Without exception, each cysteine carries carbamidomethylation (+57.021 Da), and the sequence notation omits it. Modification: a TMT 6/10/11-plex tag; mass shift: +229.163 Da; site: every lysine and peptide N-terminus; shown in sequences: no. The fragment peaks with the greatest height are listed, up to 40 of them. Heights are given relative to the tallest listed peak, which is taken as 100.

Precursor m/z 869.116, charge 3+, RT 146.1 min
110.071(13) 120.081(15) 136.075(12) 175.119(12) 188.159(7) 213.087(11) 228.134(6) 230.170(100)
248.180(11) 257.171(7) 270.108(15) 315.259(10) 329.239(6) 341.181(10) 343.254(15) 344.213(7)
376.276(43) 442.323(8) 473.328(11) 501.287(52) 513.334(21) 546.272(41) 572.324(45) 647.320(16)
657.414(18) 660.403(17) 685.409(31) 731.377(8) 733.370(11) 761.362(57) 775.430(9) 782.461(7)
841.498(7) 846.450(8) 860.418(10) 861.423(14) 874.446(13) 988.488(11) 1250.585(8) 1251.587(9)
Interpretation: GGSDTNLNFDVPDGVLDFHK [0.99]
Modifications: only the fixed ones | Chemical formula: C110[13C]8H179N27[15N]2O37 | Intensity explained: 57% | Cleavages seen: 11 of 19 | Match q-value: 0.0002 | Protein match: Transmembrane and coiled-coil domain family 3 (TMCC3, A0A8D0PF35) | Species: Sus scrofa | Observed mass: 2604.326 Da
Peak labels: y1 at 376.276 | y2 at 513.334 | y2++ at 257.171 | y3 at 660.403 | y4 at 775.430 | b2 at 344.213 | b4 at 546.272 | b5 at 647.320 | b6 at 761.362 | b7 at 874.446 | b8 at 988.488 | b10 at 1250.585 | a6 at 733.370 | a7 at 846.450 | int. PDG at 270.108 | imm H at 110.071 | imm F at 120.081 | cleaved tag at 230.170 | b10 iso1 at 1251.587

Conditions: Source organism: Sus scrofa domesticus. The study compares lung proteomes of control pigs and pigs that breathed hydrogen sulfide, using this as a test case for MS2, SPS-MS3 and real-time-search MS3 acquisition of TMT-labelled peptides. All conditions are pooled in one TMT 11-plex, so each run holds a mix of control and H2S samples and differs only in acquisition method. Sample conditions: material: lung tissue; tmt mix: control and hydrogen sulfide inhalation lung samples; fraction: fraction 4. For digestion, trypsin was used. Which instrument and fragmentation? Orbitrap Fusion Lumos and HCD.